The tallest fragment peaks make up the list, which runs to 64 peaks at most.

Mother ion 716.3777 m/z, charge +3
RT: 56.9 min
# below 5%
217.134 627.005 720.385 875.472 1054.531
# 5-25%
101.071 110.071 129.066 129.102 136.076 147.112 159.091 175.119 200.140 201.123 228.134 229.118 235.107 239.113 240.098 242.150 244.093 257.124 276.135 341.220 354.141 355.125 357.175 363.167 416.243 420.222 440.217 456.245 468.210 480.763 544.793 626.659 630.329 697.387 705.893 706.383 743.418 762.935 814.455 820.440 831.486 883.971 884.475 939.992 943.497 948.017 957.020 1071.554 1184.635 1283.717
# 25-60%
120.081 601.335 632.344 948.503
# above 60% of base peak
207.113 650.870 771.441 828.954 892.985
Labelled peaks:
- 101.071: Imm-Q
- 120.081: Imm-F
- 175.119: y1
- 200.140: int(QV-28)
- 201.123: int(DL-28)
- 207.113: a2
- 228.134: int(QV)
- 229.118: int(DL)
- 235.107: b2
- 242.150: int(LQ)
- 244.093: int(QD)
- 257.124: int(QQ)
- 276.135: int(FQ)
- 341.220: int(LQV)
- 357.175: int(QDL)
- 363.167: b3
- 416.243: y8^2
- 420.222: y4
- 456.245: int(DLQV)
- 480.763: y9^2
- 544.793: y10^2
- 601.335: y11^2
- 630.329: y6-17
- 650.870: y12^2
- 705.893: y13-18^2
- 706.383: y13-17^2
- 743.418: y7-17
- 762.935: y14-17^2
- 771.441: y14^2
- 814.455: y8-17
- 820.440: y15-17^2
- 828.954: y15^2
- 831.486: y8
- 883.971: y16-18^2
- 884.475: y16-17^2
- 892.985: y16^2
- 943.497: y9-17
- 948.017: y17-18^2
- 948.503: y17-17^2
- 957.020: y17^2
- 1071.554: y10-17
- 1184.635: y11-17
- 1283.717: y12-17
Hits:
#1 SFQQDLQVLQEAIARTSGR [99%]
Monoisotopic mass: 2146.1131 Da | Precursor error: -0.8 ppm | Intensity explained: 84% | Backbone bonds with an ion: 11 of 18

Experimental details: Sample conditions: run type: standard. MS2 fragmentation method: HCD. The peptides are synthetic standards.